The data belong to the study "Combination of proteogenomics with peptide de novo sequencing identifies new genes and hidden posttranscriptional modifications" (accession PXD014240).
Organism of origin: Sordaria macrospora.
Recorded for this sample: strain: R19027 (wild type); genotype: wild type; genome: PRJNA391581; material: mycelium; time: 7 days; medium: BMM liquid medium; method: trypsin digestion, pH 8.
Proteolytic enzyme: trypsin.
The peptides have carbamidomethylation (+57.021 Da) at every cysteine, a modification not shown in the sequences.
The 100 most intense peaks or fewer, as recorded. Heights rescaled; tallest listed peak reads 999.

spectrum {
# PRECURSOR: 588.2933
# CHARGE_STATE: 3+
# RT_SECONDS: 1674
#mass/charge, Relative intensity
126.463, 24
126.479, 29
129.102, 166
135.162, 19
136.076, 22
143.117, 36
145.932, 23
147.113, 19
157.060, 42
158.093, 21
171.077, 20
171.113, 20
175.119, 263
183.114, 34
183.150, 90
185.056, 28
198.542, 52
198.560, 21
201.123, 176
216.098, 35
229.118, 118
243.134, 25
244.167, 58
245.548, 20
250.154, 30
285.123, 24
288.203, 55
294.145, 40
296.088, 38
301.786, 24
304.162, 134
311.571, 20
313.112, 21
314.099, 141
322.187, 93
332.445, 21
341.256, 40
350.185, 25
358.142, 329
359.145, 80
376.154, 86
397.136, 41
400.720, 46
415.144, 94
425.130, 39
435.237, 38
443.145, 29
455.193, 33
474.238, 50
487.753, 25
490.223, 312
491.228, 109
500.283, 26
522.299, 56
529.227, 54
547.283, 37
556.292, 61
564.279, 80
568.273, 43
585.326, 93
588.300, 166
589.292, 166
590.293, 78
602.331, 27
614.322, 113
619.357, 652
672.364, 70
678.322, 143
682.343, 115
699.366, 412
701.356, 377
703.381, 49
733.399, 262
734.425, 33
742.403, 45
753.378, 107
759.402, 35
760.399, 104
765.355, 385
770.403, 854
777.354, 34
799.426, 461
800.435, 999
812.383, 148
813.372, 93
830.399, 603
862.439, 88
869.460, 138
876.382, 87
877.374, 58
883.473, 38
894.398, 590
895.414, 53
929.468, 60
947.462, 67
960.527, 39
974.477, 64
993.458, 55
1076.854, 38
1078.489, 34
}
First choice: KLVDENAVESNEM(+15.99)LR
Confidence in the match: 0.99
Alternative assignments: -
Modifications: oxidation on M13
Molecular formula: C72H123N21O28S
Monoisotopic mass: 1761.8567 Da
Error: +0.8 ppm
Bonds covered: 11 of 14
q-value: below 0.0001
Organism: Sordaria macrospora
Measured neutral mass: 1761.858 Da
Order not shown by the fragments: K1-V3, D4-E5
Peak identities: y1-NH3 = 158.09, y1 = 175.12, y2 = 288.20, b3 = 341.26, b6++ = 350.19, y3 = 435.24, y4-CH4SO = 500.28, y4 = 564.28, b5 = 585.33, y5-CH4SO = 614.32, y5 = 678.32, b6-NH3 = 682.34, b6 = 699.37, y6-CH4SO = 701.36, a7 = 742.40, b7-NH3 = 753.38, y6 = 765.36, b7 = 770.40, y7-CH4SO = 830.40, b8 = 869.46, y7-H2O = 876.38, y7-NH3 = 877.37, y7 = 894.40, y8-CH4SO = 929.47, y8 = 993.46